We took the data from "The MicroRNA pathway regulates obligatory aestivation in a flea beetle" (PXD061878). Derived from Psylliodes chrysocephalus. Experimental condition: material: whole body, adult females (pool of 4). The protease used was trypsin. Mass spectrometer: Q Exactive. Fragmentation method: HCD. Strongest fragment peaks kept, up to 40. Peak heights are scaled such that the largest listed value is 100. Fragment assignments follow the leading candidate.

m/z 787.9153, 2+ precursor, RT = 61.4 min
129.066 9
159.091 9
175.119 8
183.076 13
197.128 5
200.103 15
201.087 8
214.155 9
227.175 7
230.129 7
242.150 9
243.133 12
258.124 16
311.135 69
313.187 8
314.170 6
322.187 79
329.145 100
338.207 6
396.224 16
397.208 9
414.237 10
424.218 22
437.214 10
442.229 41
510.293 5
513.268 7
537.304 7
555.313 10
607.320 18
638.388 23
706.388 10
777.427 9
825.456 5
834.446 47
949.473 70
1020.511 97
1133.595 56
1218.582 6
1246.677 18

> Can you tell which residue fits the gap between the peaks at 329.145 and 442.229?
Observed 113.084, residue mass 113.084, matched to leucine or isoleucine (L/I).

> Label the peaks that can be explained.
175.119 → y1 +R
322.187 → y2 +F
437.214 → y3 +D
607.320 → y5 +GI
706.388 → y6 +V
777.427 → y7 +A
834.446 → y8 +G
949.473 → y9 +N(+0.98)
1020.511 → y10 +A
1133.595 → y11 +L
1246.677 → y12 +I
201.087 → b2 +EA
329.145 → b3 +Q
442.229 → b4 +I
555.313 → b5 +L
183.076 → b2-H2O
311.135 → b3-H2O
424.218 → b4-H2O
537.304 → b5-H2O
414.237 → a4
129.066 → internal GA
200.103 → internal AQ
214.155 → internal QI-CO
227.175 → internal IL
242.150 → internal QI
313.187 → internal AQI

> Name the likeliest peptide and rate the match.
EAQILAN(+0.98)GAVGIDFR - 99%

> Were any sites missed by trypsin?
No, none.

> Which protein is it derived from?
Zasp-like motif domain-containing protein (PSYICH_LOCUS12608, A0A9P0GDG0), residues 28 to 42.

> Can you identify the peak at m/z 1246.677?
m/z 1246.677 is identified as y12, representing the last 12 residues (ILANGAVGIDFR), charge 1+.

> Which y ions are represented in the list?
y1, y2, y3, y5, y6, y7, y8, y9, y10, y11 and y12.